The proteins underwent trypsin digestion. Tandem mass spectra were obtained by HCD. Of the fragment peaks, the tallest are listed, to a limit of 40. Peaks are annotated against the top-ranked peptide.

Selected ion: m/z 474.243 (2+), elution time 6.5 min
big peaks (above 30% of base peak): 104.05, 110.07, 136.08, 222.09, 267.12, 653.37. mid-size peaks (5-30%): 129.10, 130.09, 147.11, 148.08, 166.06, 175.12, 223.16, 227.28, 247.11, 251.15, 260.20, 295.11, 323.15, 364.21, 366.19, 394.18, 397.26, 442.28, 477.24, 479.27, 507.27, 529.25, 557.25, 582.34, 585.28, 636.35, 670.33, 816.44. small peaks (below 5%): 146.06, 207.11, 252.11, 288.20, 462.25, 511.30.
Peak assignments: 104.05 immonium M | 110.07 immonium H | 129.10 y1-H2O+ | 130.09 y1-NH3+ | 136.08 immonium Y | 147.11 y1+ | 223.16 internal-HL-CO | 251.15 internal-HL | 252.11 internal-NH | 260.20 y2+ | 267.12 a2+ | 295.11 b2+ | 323.15 internal-ANH | 394.18 internal-AANH | 397.26 y3+ | 511.30 y4+ | 582.34 y5+ | 636.35 y6-NH3+ | 653.37 y6+ | 816.44 y7+
Shortlist:
1. MYAANHLK | 99%
Modifications: none | Theoretical neutral mass: 946.4695 Da | Share of listed intensity explained: 69% | Cleavages seen: 7 of 7 | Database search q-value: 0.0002 | Measured neutral mass: 946.471 Da | Peptide ends: one end was not made by the enzyme | Order taken from the database: none